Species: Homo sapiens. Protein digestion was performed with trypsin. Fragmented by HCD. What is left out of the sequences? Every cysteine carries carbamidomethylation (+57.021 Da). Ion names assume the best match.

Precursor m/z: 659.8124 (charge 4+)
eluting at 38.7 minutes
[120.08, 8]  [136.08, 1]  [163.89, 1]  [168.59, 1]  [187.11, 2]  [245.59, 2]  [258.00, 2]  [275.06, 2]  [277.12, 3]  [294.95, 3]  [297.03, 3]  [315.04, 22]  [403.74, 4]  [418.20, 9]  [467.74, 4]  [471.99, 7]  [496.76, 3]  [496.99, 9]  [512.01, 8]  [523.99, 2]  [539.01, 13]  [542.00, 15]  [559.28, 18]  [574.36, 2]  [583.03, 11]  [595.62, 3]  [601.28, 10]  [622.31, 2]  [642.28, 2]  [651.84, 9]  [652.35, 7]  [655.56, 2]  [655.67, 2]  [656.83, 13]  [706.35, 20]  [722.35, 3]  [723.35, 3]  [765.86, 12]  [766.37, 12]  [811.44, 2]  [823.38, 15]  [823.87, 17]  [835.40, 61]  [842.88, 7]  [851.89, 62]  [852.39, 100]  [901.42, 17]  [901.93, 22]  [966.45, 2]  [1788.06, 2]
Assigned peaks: {"120.08": "imm(F)", "277.12": "internal FE", "418.20": "b(7)++", "467.74": "b(8)++", "559.28": "b(5)+", "601.28": "y(16)+++", "655.56": "p-NH3++++", "656.83": "y(11)++", "706.35": "b(6)+", "722.35": "y(12)++", "765.86": "y(13)++", "823.38": "y(14)++", "835.40": "b(7)+", "842.88": "y(15)-H2O++", "851.89": "y(15)++", "852.39": "y(15)++ iso1", "901.42": "y(16)++", "901.93": "y(16)++ iso1"}
First choice: RISSDFEVGDSMASEEVKQEHQK (prob. 90%)
Modified residues: none
Calculated monoisotopic mass: 2635.2184 Da
Precursor mass error: +0.8 ppm
Matched intensity: 69%
Protein match: Conserved oligomeric Golgi complex subunit 4 (COG4, Q9H9E3)
Order not fixed by the main ion series: R1-D5, A13-K23